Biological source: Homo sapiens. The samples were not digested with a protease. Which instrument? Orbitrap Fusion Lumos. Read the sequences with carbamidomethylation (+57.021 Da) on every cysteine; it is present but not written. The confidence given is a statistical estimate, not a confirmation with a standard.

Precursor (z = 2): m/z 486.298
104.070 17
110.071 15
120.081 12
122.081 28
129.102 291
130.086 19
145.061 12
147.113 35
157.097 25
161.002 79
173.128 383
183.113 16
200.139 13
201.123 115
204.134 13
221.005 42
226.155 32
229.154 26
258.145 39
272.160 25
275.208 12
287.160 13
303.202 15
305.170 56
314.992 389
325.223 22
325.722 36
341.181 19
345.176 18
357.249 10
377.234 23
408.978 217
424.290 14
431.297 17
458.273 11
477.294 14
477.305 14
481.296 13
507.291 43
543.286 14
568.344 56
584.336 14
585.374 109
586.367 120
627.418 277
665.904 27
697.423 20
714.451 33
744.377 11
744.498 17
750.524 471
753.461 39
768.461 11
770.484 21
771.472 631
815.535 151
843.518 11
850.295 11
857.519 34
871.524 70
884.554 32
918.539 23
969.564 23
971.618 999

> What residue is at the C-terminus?
K, that is, lysine.

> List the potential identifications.
  SIGSPVKVGK, 0.99

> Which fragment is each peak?
129.10	y1-H2O
130.09	y1-NH3
147.11	y1
173.13	a2
183.11	b2-H2O
201.12	b2
204.13	y2
258.15	b3
303.20	y3
325.22	internal PVK
341.18	internal GSPV
345.18	b4
377.23	y8-H2O++
424.29	internal PVKV
431.30	y4
477.29	prec-H2O++
627.42	y6
697.42	y7-NH3
714.45	y7
753.46	y8-H2O
768.46	b8
771.47	y8
884.55	y9